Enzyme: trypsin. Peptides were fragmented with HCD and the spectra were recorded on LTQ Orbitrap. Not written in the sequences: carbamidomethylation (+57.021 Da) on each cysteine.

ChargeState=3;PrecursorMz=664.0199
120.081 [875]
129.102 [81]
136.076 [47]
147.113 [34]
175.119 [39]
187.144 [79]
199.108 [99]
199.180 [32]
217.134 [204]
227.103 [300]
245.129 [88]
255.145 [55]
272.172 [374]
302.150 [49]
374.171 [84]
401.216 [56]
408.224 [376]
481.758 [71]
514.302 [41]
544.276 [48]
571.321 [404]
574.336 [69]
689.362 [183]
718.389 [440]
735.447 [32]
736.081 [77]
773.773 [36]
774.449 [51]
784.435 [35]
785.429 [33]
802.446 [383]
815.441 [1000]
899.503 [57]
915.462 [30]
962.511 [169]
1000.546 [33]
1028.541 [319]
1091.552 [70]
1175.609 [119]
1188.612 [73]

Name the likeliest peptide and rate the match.
KQGFIDLPEFPFGLEPR
P(correct): 99%

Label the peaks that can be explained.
{"y1": 175.119, "y2": 272.172, "y3": 401.216, "y4": 514.302, "y5": 571.321, "y6": 718.389, "y7": 815.441, "y7++": 408.224, "y8": 962.511, "y8++": 481.758, "y9": 1091.552, "y10": 1188.612, "b5": 574.336, "b6": 689.362, "b7": 802.446, "b8": 899.503, "b9": 1028.541, "b10": 1175.609, "y2-NH3": 255.145, "b2-H2O++": 120.081, "b7-H2O": 784.435, "a7": 774.449, "a9": 1000.546, "int PE-CO": 199.108, "int FP-CO": 217.134, "int PE": 227.103, "int FP": 245.129, "int PFG": 302.150, "int PEF": 374.171, "int PFGLE": 544.276}

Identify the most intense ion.
m/z 815.441, ion y7, the last 7 residues (PFGLEPR), charge 1+.

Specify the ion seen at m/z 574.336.
The peak at m/z 574.336 is the ion b5, which here means the first 5 residues (KQGFI), charge 1+.

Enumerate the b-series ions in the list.
b5, b6, b7, b8, b9 and b10.